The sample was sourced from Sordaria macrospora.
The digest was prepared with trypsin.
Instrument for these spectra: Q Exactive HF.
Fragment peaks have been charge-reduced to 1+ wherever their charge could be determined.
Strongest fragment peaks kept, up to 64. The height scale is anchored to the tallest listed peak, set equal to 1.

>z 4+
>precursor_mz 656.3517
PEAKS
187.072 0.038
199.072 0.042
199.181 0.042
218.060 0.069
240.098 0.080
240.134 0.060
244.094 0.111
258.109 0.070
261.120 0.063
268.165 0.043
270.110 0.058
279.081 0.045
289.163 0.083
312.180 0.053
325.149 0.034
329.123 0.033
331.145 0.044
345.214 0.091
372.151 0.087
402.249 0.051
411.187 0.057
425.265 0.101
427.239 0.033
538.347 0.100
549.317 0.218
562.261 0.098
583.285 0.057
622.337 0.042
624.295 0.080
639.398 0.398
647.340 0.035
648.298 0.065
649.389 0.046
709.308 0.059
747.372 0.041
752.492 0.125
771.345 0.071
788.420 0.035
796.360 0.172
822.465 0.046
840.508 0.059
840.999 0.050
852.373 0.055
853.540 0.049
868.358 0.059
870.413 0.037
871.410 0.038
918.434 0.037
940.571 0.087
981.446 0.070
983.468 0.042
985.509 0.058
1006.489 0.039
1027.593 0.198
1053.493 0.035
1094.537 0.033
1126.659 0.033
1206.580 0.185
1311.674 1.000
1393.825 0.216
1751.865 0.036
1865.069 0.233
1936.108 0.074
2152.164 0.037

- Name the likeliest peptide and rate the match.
  GGEQVDTAGQGTKPGLVSSTITLLHR (0.99)

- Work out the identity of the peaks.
  312.180: y2; 425.265: y3; 538.347: y4; 639.398: y5; 752.492: y6; 853.540: y7; 940.571: y8; 1027.593: y9; 1126.659: y10; 1393.825: y13; 840.508: y16^2; 1865.069: y18; 1936.108: y19; 2152.164: y21; 244.094: b3; 372.151: b4; 1751.865: b19-H2O; 268.165: internal PGL

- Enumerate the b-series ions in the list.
  b3 and b4.

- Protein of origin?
  ABC transporter domain-containing protein (SMACR_06701, A0A8S8ZTT0), residues 353 to 378.

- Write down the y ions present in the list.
  y2, y3, y4, y5, y6, y7, y8, y9, y10, y13, y16, y18, y19 and y21.

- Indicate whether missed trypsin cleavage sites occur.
  None present.